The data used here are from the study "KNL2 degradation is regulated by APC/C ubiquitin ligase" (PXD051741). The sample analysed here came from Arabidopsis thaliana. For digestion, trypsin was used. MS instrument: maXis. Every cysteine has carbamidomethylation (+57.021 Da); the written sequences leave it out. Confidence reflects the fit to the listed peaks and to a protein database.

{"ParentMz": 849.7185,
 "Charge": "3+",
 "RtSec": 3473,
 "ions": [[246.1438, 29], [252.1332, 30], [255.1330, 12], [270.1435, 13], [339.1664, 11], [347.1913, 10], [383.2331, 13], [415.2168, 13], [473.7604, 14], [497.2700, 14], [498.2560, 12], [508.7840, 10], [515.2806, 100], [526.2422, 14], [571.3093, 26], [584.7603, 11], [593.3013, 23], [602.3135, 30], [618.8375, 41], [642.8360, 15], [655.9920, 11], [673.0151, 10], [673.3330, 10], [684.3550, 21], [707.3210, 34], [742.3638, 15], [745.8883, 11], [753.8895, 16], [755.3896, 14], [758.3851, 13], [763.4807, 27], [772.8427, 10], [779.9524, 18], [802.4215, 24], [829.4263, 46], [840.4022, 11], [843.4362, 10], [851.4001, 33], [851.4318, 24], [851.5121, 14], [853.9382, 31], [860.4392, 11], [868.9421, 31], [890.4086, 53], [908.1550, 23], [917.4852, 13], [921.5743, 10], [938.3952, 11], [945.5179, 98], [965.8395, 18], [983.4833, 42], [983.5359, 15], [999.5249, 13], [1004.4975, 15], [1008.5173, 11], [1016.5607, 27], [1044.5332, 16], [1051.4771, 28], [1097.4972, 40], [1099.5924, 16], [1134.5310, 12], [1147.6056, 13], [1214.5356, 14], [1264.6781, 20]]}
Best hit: NLGHTGEDNLYAQMIDEAEGLEK
Conf.: 70%
Close rivals: none of these, probability 30%
Fragment matches: y8 (890.4086), y10 (1134.5310), b9 (938.3952), b10 (1051.4771), b10²⁺ (526.2422), b11 (1214.5356), b13²⁺ (707.3210), b14²⁺ (772.8427)